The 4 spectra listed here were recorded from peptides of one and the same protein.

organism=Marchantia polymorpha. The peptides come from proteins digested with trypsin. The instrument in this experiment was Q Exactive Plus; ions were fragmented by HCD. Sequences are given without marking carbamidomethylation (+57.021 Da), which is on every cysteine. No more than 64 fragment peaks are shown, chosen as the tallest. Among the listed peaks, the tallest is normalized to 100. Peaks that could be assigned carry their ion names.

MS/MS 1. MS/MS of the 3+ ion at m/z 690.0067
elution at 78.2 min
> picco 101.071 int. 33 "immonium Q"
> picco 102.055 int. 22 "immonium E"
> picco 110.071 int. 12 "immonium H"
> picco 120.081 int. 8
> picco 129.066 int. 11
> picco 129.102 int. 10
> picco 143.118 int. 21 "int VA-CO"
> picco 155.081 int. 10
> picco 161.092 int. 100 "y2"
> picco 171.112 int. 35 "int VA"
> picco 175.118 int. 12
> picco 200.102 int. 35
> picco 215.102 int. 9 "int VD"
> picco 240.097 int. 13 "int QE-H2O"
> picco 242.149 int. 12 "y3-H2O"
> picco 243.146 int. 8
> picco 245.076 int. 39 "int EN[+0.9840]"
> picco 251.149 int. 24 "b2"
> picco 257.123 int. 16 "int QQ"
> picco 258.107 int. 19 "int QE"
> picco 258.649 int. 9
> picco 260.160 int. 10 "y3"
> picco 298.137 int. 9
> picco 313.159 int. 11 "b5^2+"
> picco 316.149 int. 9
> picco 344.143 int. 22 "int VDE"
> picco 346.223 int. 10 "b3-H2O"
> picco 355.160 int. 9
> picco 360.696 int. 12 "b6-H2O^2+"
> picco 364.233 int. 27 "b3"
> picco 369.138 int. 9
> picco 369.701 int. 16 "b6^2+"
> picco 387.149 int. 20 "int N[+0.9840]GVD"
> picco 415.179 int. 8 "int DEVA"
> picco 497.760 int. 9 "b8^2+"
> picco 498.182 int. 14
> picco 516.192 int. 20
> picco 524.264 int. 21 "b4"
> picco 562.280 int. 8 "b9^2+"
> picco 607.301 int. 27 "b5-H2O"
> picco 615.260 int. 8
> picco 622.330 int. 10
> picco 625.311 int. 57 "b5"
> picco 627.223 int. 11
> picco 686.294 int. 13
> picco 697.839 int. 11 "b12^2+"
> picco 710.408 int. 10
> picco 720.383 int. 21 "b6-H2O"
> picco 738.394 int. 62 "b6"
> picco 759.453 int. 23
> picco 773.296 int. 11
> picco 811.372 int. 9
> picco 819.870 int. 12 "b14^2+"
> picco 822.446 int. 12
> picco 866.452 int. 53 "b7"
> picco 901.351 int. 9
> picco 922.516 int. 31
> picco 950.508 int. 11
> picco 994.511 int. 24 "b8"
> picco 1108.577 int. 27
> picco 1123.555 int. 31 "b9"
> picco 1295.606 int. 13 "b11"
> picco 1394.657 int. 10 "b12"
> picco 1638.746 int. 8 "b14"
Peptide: HLICTLQQEN[+0.9840]GVDEVAVAA (prob. 98%)

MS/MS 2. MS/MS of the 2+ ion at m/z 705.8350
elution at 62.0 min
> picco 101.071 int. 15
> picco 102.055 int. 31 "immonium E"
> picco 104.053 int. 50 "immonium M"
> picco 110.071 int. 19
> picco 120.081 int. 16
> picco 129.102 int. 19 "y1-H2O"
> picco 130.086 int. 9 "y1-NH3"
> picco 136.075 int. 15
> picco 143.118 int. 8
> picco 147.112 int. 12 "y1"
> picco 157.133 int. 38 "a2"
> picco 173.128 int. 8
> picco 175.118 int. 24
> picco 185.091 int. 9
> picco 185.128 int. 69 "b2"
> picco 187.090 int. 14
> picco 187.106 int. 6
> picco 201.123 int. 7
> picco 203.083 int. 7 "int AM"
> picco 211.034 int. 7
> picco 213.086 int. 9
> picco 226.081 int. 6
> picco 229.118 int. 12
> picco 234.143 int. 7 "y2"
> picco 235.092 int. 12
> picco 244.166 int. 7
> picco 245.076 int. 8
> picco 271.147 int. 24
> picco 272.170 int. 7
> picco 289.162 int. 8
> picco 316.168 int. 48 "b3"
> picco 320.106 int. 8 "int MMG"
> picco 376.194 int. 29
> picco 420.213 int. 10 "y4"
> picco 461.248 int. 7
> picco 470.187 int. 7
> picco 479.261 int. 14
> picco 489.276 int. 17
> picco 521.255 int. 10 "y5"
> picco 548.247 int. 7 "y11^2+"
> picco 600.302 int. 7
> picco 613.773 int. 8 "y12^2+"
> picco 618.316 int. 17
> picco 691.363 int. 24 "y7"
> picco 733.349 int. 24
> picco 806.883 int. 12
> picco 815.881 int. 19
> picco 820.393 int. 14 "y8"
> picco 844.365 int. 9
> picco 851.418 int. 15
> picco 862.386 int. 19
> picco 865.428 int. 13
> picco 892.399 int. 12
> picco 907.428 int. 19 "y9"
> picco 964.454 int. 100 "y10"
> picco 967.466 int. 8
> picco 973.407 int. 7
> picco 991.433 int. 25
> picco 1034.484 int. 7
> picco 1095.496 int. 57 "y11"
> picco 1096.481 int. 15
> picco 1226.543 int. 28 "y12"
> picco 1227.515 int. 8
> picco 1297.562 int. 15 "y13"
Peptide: IAMMGSEGLTDASK (prob. 99%)

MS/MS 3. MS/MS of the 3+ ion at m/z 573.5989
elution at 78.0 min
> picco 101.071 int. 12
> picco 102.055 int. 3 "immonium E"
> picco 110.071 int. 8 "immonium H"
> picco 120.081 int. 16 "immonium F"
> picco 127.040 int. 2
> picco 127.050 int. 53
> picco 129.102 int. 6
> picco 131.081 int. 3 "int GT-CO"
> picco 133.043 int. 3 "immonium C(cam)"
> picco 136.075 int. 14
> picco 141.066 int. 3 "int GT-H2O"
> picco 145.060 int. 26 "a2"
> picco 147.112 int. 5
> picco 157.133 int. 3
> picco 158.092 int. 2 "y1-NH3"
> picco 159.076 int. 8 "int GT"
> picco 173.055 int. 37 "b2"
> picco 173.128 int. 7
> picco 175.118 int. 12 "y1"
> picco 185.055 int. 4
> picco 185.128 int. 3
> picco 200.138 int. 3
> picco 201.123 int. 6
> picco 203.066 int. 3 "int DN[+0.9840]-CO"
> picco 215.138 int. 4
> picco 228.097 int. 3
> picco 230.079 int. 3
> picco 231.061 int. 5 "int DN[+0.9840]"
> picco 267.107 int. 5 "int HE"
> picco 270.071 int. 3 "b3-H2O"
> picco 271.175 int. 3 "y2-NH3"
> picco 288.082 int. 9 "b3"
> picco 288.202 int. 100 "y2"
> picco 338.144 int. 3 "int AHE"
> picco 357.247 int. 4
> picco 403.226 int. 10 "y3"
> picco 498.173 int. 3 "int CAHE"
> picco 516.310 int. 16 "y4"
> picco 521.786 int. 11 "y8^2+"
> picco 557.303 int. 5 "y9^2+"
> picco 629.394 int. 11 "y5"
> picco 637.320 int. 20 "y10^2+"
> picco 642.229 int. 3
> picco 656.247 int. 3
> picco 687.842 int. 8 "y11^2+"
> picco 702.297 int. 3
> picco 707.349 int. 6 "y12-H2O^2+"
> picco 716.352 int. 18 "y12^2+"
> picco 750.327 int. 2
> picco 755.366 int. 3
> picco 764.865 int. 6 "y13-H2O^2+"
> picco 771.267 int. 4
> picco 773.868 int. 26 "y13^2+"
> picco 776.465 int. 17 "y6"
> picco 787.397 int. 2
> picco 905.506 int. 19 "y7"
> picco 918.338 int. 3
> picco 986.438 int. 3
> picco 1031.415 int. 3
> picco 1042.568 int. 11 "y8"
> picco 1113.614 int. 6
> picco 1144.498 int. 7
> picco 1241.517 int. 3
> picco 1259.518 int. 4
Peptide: GDN[+0.9840]GTCAHEFIIDLR (prob. 99%)

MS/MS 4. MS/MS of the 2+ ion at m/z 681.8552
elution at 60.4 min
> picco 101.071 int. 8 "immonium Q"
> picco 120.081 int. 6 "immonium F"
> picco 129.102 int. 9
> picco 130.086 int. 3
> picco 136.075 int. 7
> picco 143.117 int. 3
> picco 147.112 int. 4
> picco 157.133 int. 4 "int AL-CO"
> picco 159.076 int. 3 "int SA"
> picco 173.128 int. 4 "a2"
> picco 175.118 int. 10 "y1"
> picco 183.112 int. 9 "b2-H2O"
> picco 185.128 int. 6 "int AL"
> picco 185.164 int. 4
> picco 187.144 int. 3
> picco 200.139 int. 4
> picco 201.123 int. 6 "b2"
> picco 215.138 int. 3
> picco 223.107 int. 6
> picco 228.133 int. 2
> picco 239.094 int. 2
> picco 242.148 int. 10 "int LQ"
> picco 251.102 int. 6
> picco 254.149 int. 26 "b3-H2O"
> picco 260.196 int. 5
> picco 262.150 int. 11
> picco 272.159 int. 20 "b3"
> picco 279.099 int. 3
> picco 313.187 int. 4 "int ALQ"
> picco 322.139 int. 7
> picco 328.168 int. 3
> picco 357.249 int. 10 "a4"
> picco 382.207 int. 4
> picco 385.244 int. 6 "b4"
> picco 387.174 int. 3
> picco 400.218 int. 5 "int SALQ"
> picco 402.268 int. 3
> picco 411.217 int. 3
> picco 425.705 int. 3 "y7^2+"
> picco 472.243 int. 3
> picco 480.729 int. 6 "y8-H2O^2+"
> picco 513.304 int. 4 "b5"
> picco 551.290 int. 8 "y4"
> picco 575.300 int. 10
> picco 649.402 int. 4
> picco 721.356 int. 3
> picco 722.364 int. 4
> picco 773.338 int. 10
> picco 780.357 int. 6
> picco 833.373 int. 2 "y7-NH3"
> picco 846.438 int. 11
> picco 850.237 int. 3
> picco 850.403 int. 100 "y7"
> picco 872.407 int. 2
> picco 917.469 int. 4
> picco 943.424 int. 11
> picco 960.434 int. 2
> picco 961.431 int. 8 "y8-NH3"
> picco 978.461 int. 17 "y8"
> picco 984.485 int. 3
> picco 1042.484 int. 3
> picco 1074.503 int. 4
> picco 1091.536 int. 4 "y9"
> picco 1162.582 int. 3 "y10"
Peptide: LSALQPSDTFQR (prob. 99%)

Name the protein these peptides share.
Glycine cleavage system P protein (AXG93_1062s1130, A0A176W5Y8).

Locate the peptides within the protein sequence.
LSALQPSDTFQR (74-85), IAMMGSEGLTDASK (847-860), GDNGTCAHEFIIDLR (883-897), HLICTLQQENGVDEVAVAA (1025-1043).

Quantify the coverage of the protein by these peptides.
60 of its 1043 residues (6%).